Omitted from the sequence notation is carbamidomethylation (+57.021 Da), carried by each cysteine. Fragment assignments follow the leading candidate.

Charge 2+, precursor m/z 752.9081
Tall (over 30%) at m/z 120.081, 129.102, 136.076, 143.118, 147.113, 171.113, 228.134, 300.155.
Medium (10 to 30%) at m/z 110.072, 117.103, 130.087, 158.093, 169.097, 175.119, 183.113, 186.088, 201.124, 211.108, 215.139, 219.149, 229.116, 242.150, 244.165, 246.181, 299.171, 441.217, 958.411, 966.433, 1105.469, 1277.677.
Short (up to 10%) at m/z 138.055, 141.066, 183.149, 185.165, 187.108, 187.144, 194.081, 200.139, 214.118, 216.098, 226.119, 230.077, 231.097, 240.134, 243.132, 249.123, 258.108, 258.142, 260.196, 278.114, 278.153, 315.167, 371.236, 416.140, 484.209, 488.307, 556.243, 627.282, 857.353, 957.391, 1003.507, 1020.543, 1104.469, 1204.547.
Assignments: y1-H2O at 129.102, y1-NH3 at 130.087, y1 at 147.113, a2 at 200.139, b2-NH3 at 211.108, b2 at 228.134, y2 at 246.181, int. GIQ at 299.171, b3 at 315.167, y4 at 488.307, y8-NH3 at 1003.507, y8 at 1020.543, y11 at 1277.677
Best candidate: VQSGIQM(+31.99)LQEIVK (90%)
Matched intensity: 24%; Bond coverage: 6 of 12; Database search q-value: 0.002

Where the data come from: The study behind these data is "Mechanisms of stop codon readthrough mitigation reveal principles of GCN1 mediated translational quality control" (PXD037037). Species in the dataset: Caenorhabditis elegans and Homo sapiens. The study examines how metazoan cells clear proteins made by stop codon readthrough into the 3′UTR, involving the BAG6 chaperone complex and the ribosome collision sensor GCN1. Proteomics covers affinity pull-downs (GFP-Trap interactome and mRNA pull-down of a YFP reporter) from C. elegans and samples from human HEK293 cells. Digestion: trypsin. Peptides were fragmented with HCD and the spectra were recorded on Q Exactive HF.